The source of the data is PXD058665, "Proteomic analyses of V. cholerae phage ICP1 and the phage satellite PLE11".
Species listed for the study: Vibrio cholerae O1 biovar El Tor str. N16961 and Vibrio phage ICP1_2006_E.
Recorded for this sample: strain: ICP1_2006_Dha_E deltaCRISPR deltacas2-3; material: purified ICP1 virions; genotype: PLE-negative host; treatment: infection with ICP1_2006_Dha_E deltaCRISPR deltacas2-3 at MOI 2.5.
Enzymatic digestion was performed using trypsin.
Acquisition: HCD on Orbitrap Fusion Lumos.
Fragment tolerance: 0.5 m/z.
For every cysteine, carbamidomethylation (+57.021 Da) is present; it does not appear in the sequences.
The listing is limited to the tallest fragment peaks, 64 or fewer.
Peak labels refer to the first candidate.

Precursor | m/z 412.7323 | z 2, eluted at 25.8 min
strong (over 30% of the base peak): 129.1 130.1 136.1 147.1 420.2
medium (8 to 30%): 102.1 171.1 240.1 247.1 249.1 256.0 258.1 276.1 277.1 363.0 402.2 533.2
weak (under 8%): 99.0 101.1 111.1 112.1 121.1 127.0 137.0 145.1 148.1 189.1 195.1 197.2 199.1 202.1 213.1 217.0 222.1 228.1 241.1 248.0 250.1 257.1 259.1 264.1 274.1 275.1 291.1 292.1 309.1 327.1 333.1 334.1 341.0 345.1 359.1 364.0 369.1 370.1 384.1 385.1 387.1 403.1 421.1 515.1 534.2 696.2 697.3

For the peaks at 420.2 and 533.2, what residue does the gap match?
Peak-to-peak difference 113.0; matches leucine or isoleucine (L/I), residue mass 113.1.

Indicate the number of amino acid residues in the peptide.
Residue count: 7.

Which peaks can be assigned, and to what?
y1 at 147.1, y2 at 276.1, y3 at 363.0, y4 at 420.2, y5 at 533.2, y6 at 696.2, b2 at 292.1, y1-H2O at 129.1, y3-H2O at 345.1, y4-H2O at 402.2, y5-H2O at 515.1, b2-H2O at 274.1, b3-H2O at 387.1, a1 at 101.1, a2 at 264.1, y2-H2O or y5-H2O^2 at 258.1, Y immonium at 136.1, y3+i at 364.0, y4+i at 421.1, y5+i at 534.2, y6+i at 697.3

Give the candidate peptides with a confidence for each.
KYIGSEK, probability 99%

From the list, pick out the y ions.
y1, y2, y3, y4, y5 and y6.

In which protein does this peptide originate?
Putative major head protein (ORF122, F1D1E5, Vibrio phage), residues 67 to 73.

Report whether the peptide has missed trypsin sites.
1, C-terminal to K1.

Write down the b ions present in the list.
b2.